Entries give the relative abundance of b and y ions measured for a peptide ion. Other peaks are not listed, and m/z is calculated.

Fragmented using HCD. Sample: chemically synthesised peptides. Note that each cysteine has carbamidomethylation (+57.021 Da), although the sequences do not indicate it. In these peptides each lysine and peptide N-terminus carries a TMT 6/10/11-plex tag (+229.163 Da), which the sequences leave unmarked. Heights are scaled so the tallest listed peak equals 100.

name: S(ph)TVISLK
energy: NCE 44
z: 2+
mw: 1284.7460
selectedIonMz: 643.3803
peakList:
  376.2757: 100  # y1
  397.1686: 20  # b1
  445.2996: 3  # y6²⁺
  498.2162: 2  # b2
  576.3918: 77  # y3
  597.2847: 4  # b3
  689.4759: 31  # y4
  710.3687: 2  # b4
  788.5443: 9  # y5
  889.5920: 8  # y6

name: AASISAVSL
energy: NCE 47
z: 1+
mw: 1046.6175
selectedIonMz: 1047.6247
peakList:
  132.1019: 1  # y1
  219.1339: 2  # y2
  301.2073: 100  # b1
  372.2444: 90  # b2
  459.2765: 95  # b3
  572.3605: 20  # b4
  659.3926: 16  # b5
  730.4297: 1  # b6

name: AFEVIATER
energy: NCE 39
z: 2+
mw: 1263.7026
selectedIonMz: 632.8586
peakList:
  175.1190: 100  # y1
  301.2073: 44  # b1
  304.1616: 7  # y2
  405.2092: 6  # y3
  448.2757: 17  # b2
  476.2463: 11  # y4
  577.3184: 63  # b3
  589.3304: 9  # y5
  676.3867: 74  # b4
  688.3988: 18  # y6
  789.4708: 29  # b5
  817.4414: 8  # y7
  860.5079: 17  # b6
  961.5556: 4  # b7
  964.5098: 13  # y8

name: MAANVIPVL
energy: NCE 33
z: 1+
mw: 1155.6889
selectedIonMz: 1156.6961
peakList:
  328.2231: 4  # y3
  361.2107: 7  # b1
  432.2478: 11  # b2
  441.3072: 1  # y4
  503.2849: 13  # b3
  617.3278: 62  # b4
  716.3962: 100  # b5
  829.4803: 72  # b6
  926.5331: 1  # b7
  1025.6016: 3  # b8

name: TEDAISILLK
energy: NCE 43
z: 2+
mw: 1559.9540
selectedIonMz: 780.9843
peakList:
  331.2179: 14  # b1
  376.2757: 60  # y1
  460.2605: 14  # b2
  489.3598: 21  # y2
  575.2874: 100  # b3
  602.4438: 13  # y3
  646.3245: 50  # b4
  715.5280: 3  # y4
  759.4086: 27  # b5
  846.4406: 30  # b6
  959.5247: 6  # b7
  1072.6088: 4  # b8

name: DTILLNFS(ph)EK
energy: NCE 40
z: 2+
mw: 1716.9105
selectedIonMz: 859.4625
peakList:
  345.1971: 63  # b1
  376.2757: 77  # y1
  446.2448: 100  # b2
  505.3183: 20  # y2
  559.3289: 85  # b3
  672.4130: 92  # b4
  785.4970: 38  # b5
  899.5400: 15  # b6

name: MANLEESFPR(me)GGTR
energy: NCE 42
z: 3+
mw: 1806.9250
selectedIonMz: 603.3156
peakList:
  175.1190: 39  # y1
  276.1666: 2  # y2
  329.1932: 9  # y6²⁺
  361.2107: 27  # b1
  390.2096: 34  # y4
  402.7274: 3  # y7²⁺
  432.2478: 30  # b2
  446.2434: 31  # y8²⁺
  510.7647: 16  # y9²⁺
  546.2907: 100  # b3
  575.2860: 4  # y10²⁺
  631.8280: 4  # y11²⁺
  657.3791: 3  # y6
  659.3748: 48  # b4
  688.8495: 6  # y12²⁺
  724.3680: 14  # y13²⁺
  788.4174: 36  # b5
  817.4139: 6  # b13²⁺
  891.4796: 2  # y8
  917.4600: 15  # b6
  1004.4920: 17  # b7
  1151.5604: 2  # b8